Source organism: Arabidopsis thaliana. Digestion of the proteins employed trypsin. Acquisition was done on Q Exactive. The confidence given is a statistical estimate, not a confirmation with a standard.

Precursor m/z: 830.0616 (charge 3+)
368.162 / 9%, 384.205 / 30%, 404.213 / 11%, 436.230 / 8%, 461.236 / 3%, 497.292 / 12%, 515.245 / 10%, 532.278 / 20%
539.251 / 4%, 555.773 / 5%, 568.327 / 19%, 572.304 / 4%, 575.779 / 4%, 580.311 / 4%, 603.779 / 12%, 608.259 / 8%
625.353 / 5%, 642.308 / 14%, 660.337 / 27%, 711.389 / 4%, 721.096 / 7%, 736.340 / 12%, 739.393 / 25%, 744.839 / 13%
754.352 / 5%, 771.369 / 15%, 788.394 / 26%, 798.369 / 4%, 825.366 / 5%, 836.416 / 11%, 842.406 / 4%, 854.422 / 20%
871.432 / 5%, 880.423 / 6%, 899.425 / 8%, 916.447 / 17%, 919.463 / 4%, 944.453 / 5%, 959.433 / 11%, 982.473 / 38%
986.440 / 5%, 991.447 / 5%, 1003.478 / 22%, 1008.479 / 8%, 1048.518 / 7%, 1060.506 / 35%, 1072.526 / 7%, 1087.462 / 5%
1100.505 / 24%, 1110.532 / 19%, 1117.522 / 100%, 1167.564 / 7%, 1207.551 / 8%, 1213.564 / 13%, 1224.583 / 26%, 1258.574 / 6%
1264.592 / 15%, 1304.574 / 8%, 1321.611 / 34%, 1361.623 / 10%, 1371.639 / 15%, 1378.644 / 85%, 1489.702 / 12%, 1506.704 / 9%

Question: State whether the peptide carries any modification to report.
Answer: Yes. Present: deamidation on N8.

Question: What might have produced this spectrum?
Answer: VFHLAGNN(deam)QQGGFGGSQQQQEQK
Confidence: 0.90
Alternatives: VFHLAGN(deam)NQQGGFGGSQQQQEQK, probability 0.05
The fragments leave the site open.

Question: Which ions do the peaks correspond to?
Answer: 404.213 [y(3) +EQK]; 532.278 [y(4) +Q]; 660.337 [y(5) +Q]; 788.394 [y(6) +Q]; 916.447 [y(7) +Q]; 1003.478 [y(8) +S]; 1060.506 [y(9) +G]; 1117.522 [y(10) +G]; 1264.592 [y(11) +F]; 1321.611 [y(12) +G]; 1378.644 [y(13) +G]; 1506.704 [y(14) +Q]; 384.205 [b(3) +VFH]; 497.292 [b(4) +L]; 568.327 [b(5) +A]; 625.353 [b(6) +G]; 739.393 [b(7) +N]; 854.422 [b(8) +N(deam)]; 982.473 [b(9) +Q]; 1110.532 [b(10) +Q]; 555.773 [b(10)^2]; 1167.564 [b(11) +G]; 1224.583 [b(12) +G]; 1371.639 [b(13) +F]; 515.245 [y(4)-NH3]; 642.308 [y(5)-H2O]; 771.369 [y(6)-NH3]; 899.425 [y(7)-NH3]; 986.440 [y(8)-NH3]; 1100.505 [y(10)-NH3]; 1304.574 [y(12)-NH3]; 1361.623 [y(13)-NH3]; 1489.702 [y(14)-NH3]; 744.839 [y(14)-H2O^2]; 836.416 [b(8)-H2O]; 575.779 [b(11)-NH3^2]; 1207.551 [b(12)-NH3]; 603.779 [b(12)-H2O^2]

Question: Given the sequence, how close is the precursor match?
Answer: Theoretical m/z = 830.0582, thus error = +4.1 ppm.